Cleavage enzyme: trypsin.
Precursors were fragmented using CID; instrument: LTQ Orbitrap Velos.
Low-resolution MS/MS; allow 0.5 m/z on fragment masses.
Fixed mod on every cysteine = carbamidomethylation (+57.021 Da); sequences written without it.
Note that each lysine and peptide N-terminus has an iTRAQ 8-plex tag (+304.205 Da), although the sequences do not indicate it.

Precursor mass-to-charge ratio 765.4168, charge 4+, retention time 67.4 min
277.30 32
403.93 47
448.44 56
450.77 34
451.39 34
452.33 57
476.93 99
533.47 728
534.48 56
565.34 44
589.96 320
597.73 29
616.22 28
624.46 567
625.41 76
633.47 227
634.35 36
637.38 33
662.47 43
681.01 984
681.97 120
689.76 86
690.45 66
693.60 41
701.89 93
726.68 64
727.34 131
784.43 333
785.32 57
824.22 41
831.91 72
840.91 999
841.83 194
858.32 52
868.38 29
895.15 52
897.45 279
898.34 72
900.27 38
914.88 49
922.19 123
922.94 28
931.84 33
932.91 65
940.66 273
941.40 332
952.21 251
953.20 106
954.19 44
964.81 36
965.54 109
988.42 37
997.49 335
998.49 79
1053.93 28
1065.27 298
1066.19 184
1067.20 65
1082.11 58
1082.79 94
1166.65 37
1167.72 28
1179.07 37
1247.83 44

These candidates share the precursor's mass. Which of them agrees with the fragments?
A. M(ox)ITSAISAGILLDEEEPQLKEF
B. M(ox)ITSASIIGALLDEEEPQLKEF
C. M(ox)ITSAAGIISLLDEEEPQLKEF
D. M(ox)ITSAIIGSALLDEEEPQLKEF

Answer: C
Count the b and y ions that match: 14 for A, 14 for B, 20 for C and 14 for D.

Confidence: 99%
Explained peaks: 727.34 is y3+, 597.73 is y7++, 726.68 is y9++, 784.43 is y10++, 840.91 is y11++, 897.45 is y12++, 941.40 is y13++, 1053.93 is y15++, 1082.79 is y16++, 824.22 is b5+, 895.15 is b6+, 952.21 is b7+, 689.76 is b11++, 868.38 is b14++, 681.01 is b11-H2O++, 533.47 is y6++ or b8++, 997.49 is y14++ or b16++, 1065.27 is b8+ or y6+, 953.20 is b7+ isotope